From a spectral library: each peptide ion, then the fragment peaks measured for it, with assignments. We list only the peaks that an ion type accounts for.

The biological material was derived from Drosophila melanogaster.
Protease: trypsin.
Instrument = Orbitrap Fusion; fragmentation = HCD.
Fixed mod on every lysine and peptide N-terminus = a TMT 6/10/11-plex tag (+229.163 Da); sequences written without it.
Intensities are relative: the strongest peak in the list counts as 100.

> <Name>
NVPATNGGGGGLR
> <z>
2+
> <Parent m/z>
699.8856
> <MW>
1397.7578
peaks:
	158.093: 6 y1-NH3
	175.119: 29 y1
	230.171: 36 tag ion
	316.219: 17 a1
	328.198: 3 y3-NH3
	344.213: 100 b1
	415.287: 46 a2
	442.244: 3 y5-NH3
	443.282: 47 b2
	556.285: 4 y7-NH3
	611.373: 9 b4
	670.328: 5 y8-NH3
	687.355: 6 y8
	690.882: 3 p-H2O²⁺
	691.375: 10 p-NH3²⁺
	712.421: 4 b5
	788.403: 7 y9
	826.465: 3 b6
	859.441: 7 y10
	938.483: 3 y11-H2O
	939.467: 9 y11-NH3
	956.494: 82 y11
	1055.562: 11 y12
	1111.574: 4 b11
Certainty: 99%

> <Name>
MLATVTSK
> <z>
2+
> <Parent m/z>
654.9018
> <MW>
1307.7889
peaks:
	230.170: 100 tag ion
	333.216: 28 a1
	361.211: 66 b1
	376.276: 24 y1
	446.300: 11 a2
	463.308: 28 y2
	474.295: 49 b2
	517.337: 5 a3
	545.332: 39 b3
	564.356: 47 y3
	618.385: 4 a4
	628.369: 8 b4-H2O
	645.897: 11 p-H2O²⁺
	646.379: 37 b4
	663.424: 24 y4
	717.454: 5 a5
	727.438: 11 b5-H2O
	745.449: 24 b5
	764.472: 36 y5
	817.500: 2 y6-H2O
	828.486: 3 b6-H2O
	835.510: 41 y6
	846.497: 15 b6
	915.519: 4 b7-H2O
	933.529: 4 b7
	948.594: 34 y7
Certainty: 99%